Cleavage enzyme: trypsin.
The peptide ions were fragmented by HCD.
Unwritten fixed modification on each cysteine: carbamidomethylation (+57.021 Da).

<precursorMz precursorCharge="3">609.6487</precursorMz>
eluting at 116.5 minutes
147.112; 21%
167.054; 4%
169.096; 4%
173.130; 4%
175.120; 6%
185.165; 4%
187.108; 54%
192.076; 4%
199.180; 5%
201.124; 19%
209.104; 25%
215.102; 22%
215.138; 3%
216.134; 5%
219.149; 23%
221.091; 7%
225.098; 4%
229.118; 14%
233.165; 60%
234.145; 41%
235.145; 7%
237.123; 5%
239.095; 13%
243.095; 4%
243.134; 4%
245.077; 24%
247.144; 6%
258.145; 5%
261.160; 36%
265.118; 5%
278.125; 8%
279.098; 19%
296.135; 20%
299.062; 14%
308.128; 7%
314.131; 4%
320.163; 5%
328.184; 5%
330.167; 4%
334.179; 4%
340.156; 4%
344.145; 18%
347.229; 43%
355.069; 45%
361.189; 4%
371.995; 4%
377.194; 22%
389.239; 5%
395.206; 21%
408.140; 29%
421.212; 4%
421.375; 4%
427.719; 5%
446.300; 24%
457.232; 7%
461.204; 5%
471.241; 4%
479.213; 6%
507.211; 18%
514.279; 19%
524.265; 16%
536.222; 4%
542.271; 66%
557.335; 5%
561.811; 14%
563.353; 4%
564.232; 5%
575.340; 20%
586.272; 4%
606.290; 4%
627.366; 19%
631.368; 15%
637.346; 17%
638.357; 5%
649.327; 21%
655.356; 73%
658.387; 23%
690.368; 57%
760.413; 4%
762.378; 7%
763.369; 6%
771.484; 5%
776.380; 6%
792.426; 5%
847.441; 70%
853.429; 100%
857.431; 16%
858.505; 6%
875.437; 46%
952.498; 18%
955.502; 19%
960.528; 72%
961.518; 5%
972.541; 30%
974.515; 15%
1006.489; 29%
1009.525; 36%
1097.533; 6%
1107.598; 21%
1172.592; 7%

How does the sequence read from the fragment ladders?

The precursor's neutral mass is 1825.924 Da, given m/z 609.6487 and charge 3+.

The y series goes from the C-terminus, and its starting value is water plus a proton (19.018):
y1 147.112: +128.094 = K
y2 234.145: +87.033 = S
y3 347.229: +113.084 = L/I
y4 446.300: +99.071 = V
y5 575.340: +129.040 = E
y6 690.368: +115.028 = D
y7 853.429: +163.061 = Y
y8 952.498: +99.069 = V
y9 1009.525: +57.027 = G
y10 1172.592: +163.067 = Y
What is left from the last y ion to MH+: 654.34 = a stretch that the mass alone does not identify

Reading from the N-terminal end, the b series starts at a proton (1.007):
b2 209.104: +208.097 = a gap (could be A + H, in either order)
b3 296.135: +87.031 = S
b4 395.206: +99.071 = V
b5 542.271: +147.065 = F
b6 655.356: +113.085 = L/I
b8 875.437: +220.081 = a gap (could be G + Y, in either order)
b9 974.515: +99.078 = V

The steps fix [gap 208.097]SVFLYGVYDEVLSK, where a mass stands for residues that they leave open. L stands for leucine or isoleucine, which have the same mass.

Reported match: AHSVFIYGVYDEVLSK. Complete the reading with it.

208.097: AH, 208.096 by calculation
Total: 1825.925 Da calculated, 1825.924 Da from the precursor.

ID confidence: very high
Fragment assignments: 147.11 (y1) | 234.15 (y2) | 347.23 (y3) | 446.30 (y4) | 575.34 (y5) | 690.37 (y6) | 853.43 (y7) | 952.50 (y8) | 1009.53 (y9) | 1172.59 (y10) | 209.10 (b2) | 296.14 (b3) | 395.21 (b4) | 542.27 (b5) | 655.36 (b6) | 328.18 (b6^2+) | 875.44 (b8) | 974.52 (b9) | 216.13 (y2-H2O) | 215.14 (y4-NH3^2+) | 557.34 (y5-H2O) | 278.13 (b3-H2O) | 377.19 (b4-H2O) | 524.27 (b5-H2O) | 637.35 (b6-H2O) | 857.43 (b8-H2O) | 514.28 (a5) | 627.37 (a6) | 847.44 (a8) | 169.10 (int. SV-H2O) | 173.13 (int. LS-CO) | 187.11 (int. SV) | 201.12 (int. LS) | 219.15 (int. VF-CO) | 221.09 (int. YG) | 225.10 (int. HS) | 229.12 (int. EV) | 233.17 (int. FI-CO) | 245.08 (int. DE) | 247.14 (int. VF) | 261.16 (int. FI) | 279.10 (int. YD) | 320.16 (int. YGV) | 334.18 (int. SVF) | 344.15 (int. DEV) | 408.14 (int. YDE) | 457.23 (int. DEVL) | 507.21 (int. VYDE)